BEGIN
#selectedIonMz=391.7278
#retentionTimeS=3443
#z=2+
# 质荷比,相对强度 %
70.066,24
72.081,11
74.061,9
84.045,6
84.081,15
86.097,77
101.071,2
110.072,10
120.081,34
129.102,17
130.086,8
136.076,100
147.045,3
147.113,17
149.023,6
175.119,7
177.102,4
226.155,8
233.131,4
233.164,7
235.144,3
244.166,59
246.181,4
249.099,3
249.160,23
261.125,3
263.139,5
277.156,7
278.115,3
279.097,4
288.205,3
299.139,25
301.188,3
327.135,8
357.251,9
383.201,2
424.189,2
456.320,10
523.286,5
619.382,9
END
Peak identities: 147.11 -> y1 +K | 244.17 -> y2 +P | 357.25 -> y3 +I | 456.32 -> y4 +V | 327.14 -> b3 +[Gln->pyro-Glu]-QSQ | 129.10 -> y1-H2O | 130.09 -> y1-NH3 | 226.16 -> y2-H2O | 84.05 -> a1 | 299.14 -> a3 | 70.07 -> P immonium | 72.08 -> V immonium | 84.08 -> K-NH3 immonium | 86.10 -> L/I immonium | 101.07 -> Q immonium
Candidates, best first: {"[Gln->pyro-Glu]-QSQVIPK": "good"}
Mods: cyclisation to pyroglutamate on the N-terminus; Theoretical neutral mass: 781.4334 Da; Mass error: +9.8 ppm; Bond coverage: 4 of 6; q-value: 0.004; Protein match: Glutamyl-tRNA(Gln) amidotransferase subunit B, mitochondrial (GATB, O75879); Measured neutral mass: 781.441 Da

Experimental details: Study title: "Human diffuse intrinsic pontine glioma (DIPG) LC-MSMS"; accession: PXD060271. The sample was taken from Homo sapiens. Proteolysis: trypsin. The fragmentation method was HCD, and the measurements were made on Q Exactive HF.